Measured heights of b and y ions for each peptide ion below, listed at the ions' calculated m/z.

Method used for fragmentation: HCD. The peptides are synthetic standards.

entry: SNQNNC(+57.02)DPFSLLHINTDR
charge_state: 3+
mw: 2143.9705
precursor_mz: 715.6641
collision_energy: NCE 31
MZ: [175.119,202.082,290.146,330.141,378.193,391.194,434.735,505.237,534.793,558.227,608.328,618.321,656.854,714.367,755.379,851.404,868.464,908.426,928.423,981.548,1029.477,1068.580,1215.648,1312.701,1427.728]
y: [100,25,13,21,8,8,1,53,8,2,7,28,53,13,41,10,15,6,5,11,1,8,5,7,1]
label: ["y1","b2","y2","b3","y6++","y3","y7++","y4","y9++","b5","y10++","y5","y11++","y12++","y6","y14++","y7","y15++","b16++","y8","y17++","y9","y10","y11","y12"]

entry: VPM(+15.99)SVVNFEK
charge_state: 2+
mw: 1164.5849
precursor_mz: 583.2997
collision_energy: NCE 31
MZ: [147.113,197.128,276.155,368.205,423.224,431.196,485.239,530.264,533.766,537.267,629.333,636.335,735.404,743.376,822.436,890.444,969.471,1019.487,1066.524]
y: [26,7,7,1,2,5,4,7,100,7,2,8,8,4,22,1,14,1,4]
label: ["y1","b2","y2","y6++","y3","b4","y8++","b5","y9++","y4","b6","y5","y6","b7","y7","b8","y8","b9","y9"]

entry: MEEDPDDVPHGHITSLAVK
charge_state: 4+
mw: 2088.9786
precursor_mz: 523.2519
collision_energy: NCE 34
MZ: [147.113,246.181,261.090,317.218,387.224,390.133,420.247,430.302,434.766,463.277,505.160,517.334,529.283,531.806,580.333,602.213,618.382,629.867,687.380,717.240,731.466,744.894,793.420,832.267,868.525,925.547,1062.605,1159.658]
y: [57,24,68,21,13,12,5,6,5,10,30,21,72,49,100,6,45,16,36,6,30,47,36,19,19,47,10,30]
label: ["y1","y2","b2","y3","y11+++","b3","y12+++","y4","y8++","y9++","b4","y5","y15+++","y10++","y11++","b5","y6","y12++","y13++","b6","y7","y14++","y15++","b7","y8","y9","y10","y11"]

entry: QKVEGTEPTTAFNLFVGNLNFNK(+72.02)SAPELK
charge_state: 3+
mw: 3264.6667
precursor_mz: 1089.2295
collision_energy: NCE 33
MZ: [147.113,257.161,260.197,356.229,389.239,485.272,485.746,486.292,557.329,571.788,643.341,644.361,645.322,702.344,758.886,772.384,844.477,958.520,970.484,1105.589,1142.569,1219.632,1289.637,1332.716,1403.680,1446.759,1503.746,1503.780,1516.764,1602.849,1749.917]
y: [9,6,31,12,3,3,2,100,23,7,4,27,3,8,11,12,12,21,3,16,8,27,5,11,3,7,32,32,4,12,3]
label: ["y1","b2","y2","b3","y3","b4","b9++","y4","y5","b11++","b6","y6","b12++","b13++","b14++","b7","y7","y8","b9","y9","b11","y10","b12","y11","b13","y12","b27++","y13","b14","y14","y15"]

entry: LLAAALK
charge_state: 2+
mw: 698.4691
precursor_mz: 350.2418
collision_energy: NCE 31
MZ: [147.113,227.175,260.197,293.700,298.213,331.234,369.250,402.271,440.287,473.308,586.392]
y: [19,25,12,3,2,7,1,10,2,100,40]
label: ["y1","b2","y2","y6++","b3","y3","b4","y4","b5","y5","y6"]

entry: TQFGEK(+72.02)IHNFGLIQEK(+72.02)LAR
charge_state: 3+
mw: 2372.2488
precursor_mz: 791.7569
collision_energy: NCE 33
MZ: [175.119,230.114,246.156,280.182,359.240,377.182,408.732,465.274,559.356,563.246,666.323,688.399,749.412,805.954,816.457,906.012,929.541,970.534,999.044,1013.505,1042.625,1064.557,1072.579,1099.647,1246.715,1331.638,1360.758,1444.722,1497.817,1610.901]
y: [18,100,8,1,9,5,2,1,17,2,1,23,28,5,56,12,35,5,38,1,10,15,76,47,42,3,56,2,45,8]
label: ["y1","b2","y2","y4++","y3","b3","y6++","y7++","y4","b5","b11++","y5","y12++","y13++","y6","y14++","y7","y15++","y16++","b8","y8","b17++","y17++","y9","y10","b11","y11","b12","y12","y13"]

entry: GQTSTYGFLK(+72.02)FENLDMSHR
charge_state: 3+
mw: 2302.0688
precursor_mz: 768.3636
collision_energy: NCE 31
MZ: [175.119,186.087,265.629,287.135,312.178,399.210,436.706,475.215,501.227,530.250,574.761,638.278,645.277,674.819,731.361,758.361,773.365,804.896,833.406,872.404,914.938,965.462,1001.447,1008.978,1059.502,1148.515,1348.631,1461.715,1665.805]
y: [39,100,1,28,14,25,3,4,3,34,2,1,39,7,12,21,3,6,38,39,4,9,46,4,16,81,37,11,4]
label: ["y1","b2","y4++","b3","y2","y3","y7++","b5","y8++","y4","y9++","b6","y5","y10++","y11++","y6","b13++","y12++","y13++","y7","y14++","y15++","y8","y16++","y17++","y9","y10","y11","y13"]

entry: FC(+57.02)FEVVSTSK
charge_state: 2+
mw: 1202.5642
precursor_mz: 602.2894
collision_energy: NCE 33
MZ: [147.113,234.145,308.106,335.193,422.225,455.175,521.293,528.755,584.217,620.361,749.404,896.472,1056.503]
y: [26,17,54,16,49,4,34,5,4,31,46,100,21]
label: ["y1","y2","b2","y3","y4","b3","y5","y9++","b4","y6","y7","y8","y9"]

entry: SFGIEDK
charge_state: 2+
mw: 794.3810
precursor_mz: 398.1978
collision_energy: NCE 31
MZ: [147.113,235.108,262.140,292.129,354.682,391.182,405.213,504.266,561.288,649.283,708.356]
y: [16,22,30,5,7,16,2,7,100,1,5]
label: ["y1","b2","y2","b3","y6++","y3","b4","y4","y5","b6","y6"]

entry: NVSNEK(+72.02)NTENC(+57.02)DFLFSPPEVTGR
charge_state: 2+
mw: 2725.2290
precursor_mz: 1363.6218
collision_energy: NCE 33
MZ: [175.119,232.140,333.188,658.352,755.405,842.437,989.505,1102.589,1364.684]
y: [15,11,14,14,100,33,22,10,53]
label: ["y1","y2","y3","y6","y7","y8","y9","y10","y12"]

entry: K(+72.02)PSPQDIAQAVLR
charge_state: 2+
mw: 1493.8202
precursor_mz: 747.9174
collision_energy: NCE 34
MZ: [175.119,288.203,298.176,385.208,387.271,455.237,458.309,482.261,507.291,555.817,586.367,599.333,610.320,647.859,657.404,725.346,770.488,838.430,885.515,909.468,1013.574,1108.563,1110.627,1197.659,1207.632,1294.711,1320.716]
y: [17,7,36,63,5,1,10,2,2,53,11,8,3,13,34,4,32,2,39,1,19,1,100,59,3,28,1]
label: ["y1","y2","b2","b3","y3","b8++","y4","b4","y9++","y10++","y5","y11++","b5","y12++","y6","b6","y7","b7","y8","b8","y9","b10","y10","y11","b11","y12","b12"]